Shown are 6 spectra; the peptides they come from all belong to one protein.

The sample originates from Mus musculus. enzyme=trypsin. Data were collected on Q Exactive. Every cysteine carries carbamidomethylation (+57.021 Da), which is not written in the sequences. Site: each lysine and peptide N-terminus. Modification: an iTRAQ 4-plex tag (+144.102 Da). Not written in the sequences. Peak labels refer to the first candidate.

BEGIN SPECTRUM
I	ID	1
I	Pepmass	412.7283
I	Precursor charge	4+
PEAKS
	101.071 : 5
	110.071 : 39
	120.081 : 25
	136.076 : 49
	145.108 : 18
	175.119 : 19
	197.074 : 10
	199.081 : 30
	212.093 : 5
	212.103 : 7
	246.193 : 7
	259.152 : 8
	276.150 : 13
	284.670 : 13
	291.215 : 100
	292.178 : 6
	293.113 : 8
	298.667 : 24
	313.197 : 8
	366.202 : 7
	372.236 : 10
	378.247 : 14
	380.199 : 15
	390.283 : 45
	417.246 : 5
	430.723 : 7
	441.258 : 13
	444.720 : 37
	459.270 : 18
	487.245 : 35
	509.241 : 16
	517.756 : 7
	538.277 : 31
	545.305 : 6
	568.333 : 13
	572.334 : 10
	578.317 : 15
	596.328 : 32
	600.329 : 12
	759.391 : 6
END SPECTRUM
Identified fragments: immonium Q = 101.071 | immonium H = 110.071 | immonium Y = 136.076 | intact tag = 145.108 | b1 = 259.152 | y1 = 291.215 | YE internal = 293.113 | b4^2 = 298.667 | b2 = 372.236 | b5^2 = 380.199 | y2 = 390.283 | b3-H2O = 441.258 | b6^2 = 444.720 | b3 = 459.270 | b7^2 = 509.241 | a4 = 568.333 | b4-H2O = 578.317 | b4 = 596.328 | b5 = 759.391
ID: NISHYEEQLVK (confident, 99%)

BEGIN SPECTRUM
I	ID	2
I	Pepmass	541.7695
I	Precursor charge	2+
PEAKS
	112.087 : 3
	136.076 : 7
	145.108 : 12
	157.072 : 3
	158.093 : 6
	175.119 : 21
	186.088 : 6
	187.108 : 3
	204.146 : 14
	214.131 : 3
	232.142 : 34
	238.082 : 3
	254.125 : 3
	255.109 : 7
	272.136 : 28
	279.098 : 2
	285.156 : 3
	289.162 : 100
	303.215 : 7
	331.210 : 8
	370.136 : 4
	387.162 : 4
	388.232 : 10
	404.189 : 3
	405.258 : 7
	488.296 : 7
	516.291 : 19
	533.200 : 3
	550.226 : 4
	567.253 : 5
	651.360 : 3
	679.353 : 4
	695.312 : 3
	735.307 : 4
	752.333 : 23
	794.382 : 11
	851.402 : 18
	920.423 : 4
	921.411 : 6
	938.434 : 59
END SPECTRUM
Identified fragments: immonium R-NH3 = 112.087 | immonium Y = 136.076 | intact tag = 145.108 | y1-NH3 = 158.093 | y1 = 175.119 | GQ internal = 186.088 | a1 = 204.146 | b1 = 232.142 | y2-NH3 = 272.136 | YD internal = 279.098 | VGQ internal = 285.156 | y2 = 289.162 | a2 = 303.215 | b2 = 331.210 | y3-NH3 = 387.162 | b3 = 388.232 | y3 = 404.189 | a4 = 488.296 | b4 = 516.291 | y4-NH3 = 550.226 | y4 = 567.253 | a5 = 651.360 | b5 = 679.353 | y5 = 695.312 | y6-NH3 = 735.307 | y6 = 752.333 | b6 = 794.382 | y7 = 851.402
ID: SVGQYDNR (confident, 99%)

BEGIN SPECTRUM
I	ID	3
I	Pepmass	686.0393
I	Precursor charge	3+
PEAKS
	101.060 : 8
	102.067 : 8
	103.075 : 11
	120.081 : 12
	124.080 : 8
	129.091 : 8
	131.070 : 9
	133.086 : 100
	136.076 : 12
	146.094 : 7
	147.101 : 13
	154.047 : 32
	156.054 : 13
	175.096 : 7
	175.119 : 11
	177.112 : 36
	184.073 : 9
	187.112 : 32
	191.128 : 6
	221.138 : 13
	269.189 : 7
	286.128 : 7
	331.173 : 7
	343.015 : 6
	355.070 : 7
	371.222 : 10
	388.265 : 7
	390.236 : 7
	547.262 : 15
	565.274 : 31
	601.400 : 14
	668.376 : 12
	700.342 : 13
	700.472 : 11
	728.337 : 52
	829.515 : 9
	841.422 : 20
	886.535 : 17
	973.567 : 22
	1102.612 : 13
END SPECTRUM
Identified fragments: immonium F = 120.081 | immonium Y = 136.076 | y1 = 175.119 | b2 = 331.173 | YII internal = 390.236 | b4-H2O = 547.262 | b4 = 565.274 | y5 = 601.400 | a5 = 700.342 | y6 = 700.472 | b5 = 728.337 | y7 = 829.515 | b6 = 841.422 | y8 = 886.535 | y9 = 973.567 | y10 = 1102.612
ID: ADSFYIIESGEVSILIR (confident, 99%)

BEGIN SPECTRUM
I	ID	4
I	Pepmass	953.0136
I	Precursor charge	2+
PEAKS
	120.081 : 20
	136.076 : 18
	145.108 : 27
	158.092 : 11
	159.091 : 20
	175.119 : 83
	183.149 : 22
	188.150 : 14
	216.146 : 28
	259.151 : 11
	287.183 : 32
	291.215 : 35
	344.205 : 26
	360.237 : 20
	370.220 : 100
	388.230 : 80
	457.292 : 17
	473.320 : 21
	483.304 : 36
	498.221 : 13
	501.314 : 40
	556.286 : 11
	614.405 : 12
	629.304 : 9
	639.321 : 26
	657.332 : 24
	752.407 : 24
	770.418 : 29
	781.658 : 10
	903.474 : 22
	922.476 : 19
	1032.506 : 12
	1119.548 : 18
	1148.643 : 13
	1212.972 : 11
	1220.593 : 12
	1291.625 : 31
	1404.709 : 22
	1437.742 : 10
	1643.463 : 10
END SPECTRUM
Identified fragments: intact tag = 145.108 | y1-NH3 = 158.092 | immonium W = 159.091 | y1 = 175.119 | a1 = 188.150 | b1 = 216.146 | b2 = 287.183 | a3 = 360.237 | b3-H2O = 370.220 | b3 = 388.230 | a4 = 473.320 | b4-H2O = 483.304 | b4 = 501.314 | b5 = 614.405 | y5-NH3 = 629.304 | y8 = 903.474 | y9 = 1032.506 | y10 = 1119.548 | y11 = 1220.593 | y12 = 1291.625 | y13 = 1404.709
ID: AATIIATSEGSLWGLDR (confident, 99%)

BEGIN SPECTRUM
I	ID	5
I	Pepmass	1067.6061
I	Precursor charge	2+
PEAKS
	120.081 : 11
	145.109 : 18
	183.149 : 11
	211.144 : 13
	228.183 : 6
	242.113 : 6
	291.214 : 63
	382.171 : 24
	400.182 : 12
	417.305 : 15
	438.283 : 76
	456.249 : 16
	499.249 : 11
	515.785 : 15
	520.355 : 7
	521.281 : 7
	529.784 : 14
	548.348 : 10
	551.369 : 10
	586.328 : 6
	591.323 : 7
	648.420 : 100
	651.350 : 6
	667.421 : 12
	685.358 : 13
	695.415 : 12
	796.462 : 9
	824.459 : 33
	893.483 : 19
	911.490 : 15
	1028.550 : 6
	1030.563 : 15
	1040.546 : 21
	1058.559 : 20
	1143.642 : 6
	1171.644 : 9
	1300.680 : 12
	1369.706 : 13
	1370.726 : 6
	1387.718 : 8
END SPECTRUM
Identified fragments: immonium F = 120.081 | intact tag = 145.109 | PL-CO internal = 183.149 | PL internal = 211.144 | y1 = 291.214 | b1 = 417.305 | y2 = 438.283 | a2 = 520.355 | b2 = 548.348 | y3 = 551.369 | b7^2 = 586.328 | y4 = 648.420 | a3 = 667.421 | b9-H2O^2 = 685.358 | b3 = 695.415 | a4 = 796.462 | b4 = 824.459 | b5-H2O = 893.483 | b5 = 911.490 | a6 = 1030.563 | b6-H2O = 1040.546 | b6 = 1058.559 | a7 = 1143.642 | b7 = 1171.644 | b8 = 1300.680 | b9-H2O = 1369.706 | b9 = 1387.718
ID: KMFESFIESVPLFK (confident, 99%)

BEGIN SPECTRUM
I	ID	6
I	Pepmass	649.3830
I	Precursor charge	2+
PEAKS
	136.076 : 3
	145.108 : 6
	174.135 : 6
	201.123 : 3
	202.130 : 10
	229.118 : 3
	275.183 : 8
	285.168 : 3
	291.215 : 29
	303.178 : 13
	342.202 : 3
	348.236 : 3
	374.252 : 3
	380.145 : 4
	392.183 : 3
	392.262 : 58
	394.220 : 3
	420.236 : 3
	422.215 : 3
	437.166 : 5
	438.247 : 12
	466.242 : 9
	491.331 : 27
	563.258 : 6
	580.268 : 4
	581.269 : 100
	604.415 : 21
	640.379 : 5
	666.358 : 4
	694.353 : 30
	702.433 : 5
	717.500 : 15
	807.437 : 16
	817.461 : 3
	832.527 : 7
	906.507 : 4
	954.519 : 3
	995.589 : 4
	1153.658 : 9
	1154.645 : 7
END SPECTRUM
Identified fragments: immonium Y = 136.076 | intact tag = 145.108 | a1 = 174.135 | VT internal = 201.123 | b1 = 202.130 | DI internal = 229.118 | a2 = 275.183 | b2-H2O = 285.168 | y1 = 291.215 | b2 = 303.178 | DIL internal = 342.202 | y2-H2O = 374.252 | TYD internal = 380.145 | YDI internal = 392.183 | y2 = 392.262 | a3 = 438.247 | b3 = 466.242 | y3 = 491.331 | b4-H2O = 563.258 | b4 = 581.269 | y4 = 604.415 | precursor-H2O^2 = 640.379 | a5 = 666.358 | b5 = 694.353 | y5 = 717.500 | b6 = 807.437 | y6 = 832.527 | b7 = 906.507 | y7 = 995.589
ID: GTYDILVTK (confident, 99%)

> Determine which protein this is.
cAMP-dependent protein kinase type II-alpha regulatory subunit (Prkar2a, P12367).

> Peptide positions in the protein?
GTYDILVTK (179-187), SVGQYDNR (193-200), AATIIATSEGSLWGLDR (215-231), KMFESFIESVPLFK (247-260), ADSFYIIESGEVSILIR (292-308), NISHYEEQLVK (378-388).

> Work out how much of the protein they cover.
19%, that is 76 of 401 residues.